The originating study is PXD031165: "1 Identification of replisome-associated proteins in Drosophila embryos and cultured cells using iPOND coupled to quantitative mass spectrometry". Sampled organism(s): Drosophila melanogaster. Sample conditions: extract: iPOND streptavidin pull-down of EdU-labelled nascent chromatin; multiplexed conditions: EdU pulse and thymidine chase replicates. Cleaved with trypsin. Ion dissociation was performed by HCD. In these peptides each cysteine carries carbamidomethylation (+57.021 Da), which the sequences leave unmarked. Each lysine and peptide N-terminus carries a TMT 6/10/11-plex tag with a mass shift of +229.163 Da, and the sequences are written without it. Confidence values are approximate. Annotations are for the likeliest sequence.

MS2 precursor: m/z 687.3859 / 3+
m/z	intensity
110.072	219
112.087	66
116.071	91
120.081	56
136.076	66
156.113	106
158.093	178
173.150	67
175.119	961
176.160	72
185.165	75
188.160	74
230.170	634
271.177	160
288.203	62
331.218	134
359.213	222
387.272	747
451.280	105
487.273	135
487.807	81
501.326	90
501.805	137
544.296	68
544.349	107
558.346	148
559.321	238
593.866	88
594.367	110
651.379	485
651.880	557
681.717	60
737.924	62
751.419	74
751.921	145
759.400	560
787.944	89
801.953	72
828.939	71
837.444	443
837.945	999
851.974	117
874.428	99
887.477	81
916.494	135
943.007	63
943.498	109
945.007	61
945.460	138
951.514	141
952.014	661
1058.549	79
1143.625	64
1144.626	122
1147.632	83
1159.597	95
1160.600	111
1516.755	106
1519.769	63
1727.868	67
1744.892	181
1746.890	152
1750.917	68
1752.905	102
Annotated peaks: 175.119 y1 +R, 288.203 y2 +L, 387.272 y3 +V, 559.321 y5 +GD, 759.400 y7 +AE, 874.428 y8 +D, 945.460 y9 +A, 1058.549 y10 +L, 1159.597 y11 +T, 359.213 b1 +E, 487.273 b2 +Q, 544.296 b3 +G, 451.280 b4 2+ +K, 501.805 b5 2+ +T, 558.346 b6 2+ +L, 593.866 b7 2+ +A, 651.379 b8 2+ +D, 751.419 b10 2+ +AE, 837.444 b12 2+ +GD, 158.093 y1-NH3, 271.177 y2-NH3, 331.218 a1, 681.717 prec-NH3 3+, 112.087 immonium R-NH3, 230.170 intact tag, 594.367 b7 2+ isotope, 651.880 b8 2+ isotope, 1160.600 y11 isotope
Call: EQGKTLADAEGDVLR
Posterior probability: 99%
Also possible: nothing close
Modified residues: only the fixed ones
Chemical formula: C82[13C]8H152N22[15N]2O30
Monoisotopic mass: 2059.1315 Da
Matched intensity: 58%
Backbone bonds with an ion: 12 of 14
Observed mass: 2059.136 Da